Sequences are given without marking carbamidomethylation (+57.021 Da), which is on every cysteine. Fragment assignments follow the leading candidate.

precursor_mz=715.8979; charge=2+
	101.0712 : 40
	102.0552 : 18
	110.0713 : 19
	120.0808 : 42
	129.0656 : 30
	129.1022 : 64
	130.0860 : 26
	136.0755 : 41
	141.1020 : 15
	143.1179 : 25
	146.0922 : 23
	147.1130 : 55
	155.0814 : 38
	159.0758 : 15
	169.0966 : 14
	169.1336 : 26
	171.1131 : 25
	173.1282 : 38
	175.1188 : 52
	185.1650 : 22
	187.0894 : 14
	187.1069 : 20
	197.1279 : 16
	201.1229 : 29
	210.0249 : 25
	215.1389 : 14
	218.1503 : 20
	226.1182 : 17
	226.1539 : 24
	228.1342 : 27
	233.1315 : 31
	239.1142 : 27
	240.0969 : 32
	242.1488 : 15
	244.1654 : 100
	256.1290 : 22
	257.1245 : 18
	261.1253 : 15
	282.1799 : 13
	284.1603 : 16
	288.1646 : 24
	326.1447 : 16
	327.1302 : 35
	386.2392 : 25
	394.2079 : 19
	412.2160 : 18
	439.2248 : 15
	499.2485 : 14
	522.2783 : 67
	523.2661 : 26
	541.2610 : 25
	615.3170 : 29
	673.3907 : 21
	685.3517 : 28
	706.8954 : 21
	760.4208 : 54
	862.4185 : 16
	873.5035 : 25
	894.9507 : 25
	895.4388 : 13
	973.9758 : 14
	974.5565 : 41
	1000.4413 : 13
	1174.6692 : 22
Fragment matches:
mz,ion
244.1654,y2
129.1022,y1-H2O
147.1130,y1
760.4208,y8
974.5565,y10
101.0712,a1
327.1302,b3-NH3
240.0969,b2-NH3
239.1142,b2-H2O
130.0860,y1-NH3
541.2610,b5-NH3
873.5035,y9
226.1539,y2-H2O
1174.6692,y12
673.3907,y7
706.8954,prec-H2O^2+
257.1245,b2
326.1447,b3-H2O
Call: QQSITISGASTLPK
How sure: firm
Runners-up: none in contention
Molecular formula: C61H107N17O22
Calculated mass: 1429.7777 Da
Share of listed intensity explained: 37%
Bond coverage: 7 of 13
From protein: Chaperone protein DnaK (dnaK, G9FI63)
Residues whose order the peaks leave open: S3-I4, G8-L12

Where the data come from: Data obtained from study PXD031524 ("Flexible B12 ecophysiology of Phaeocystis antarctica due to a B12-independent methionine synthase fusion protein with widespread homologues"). Taxonomy: Phaeocystis antarctica. Proteins were cut into peptides with trypsin. Data were collected on Q Exactive.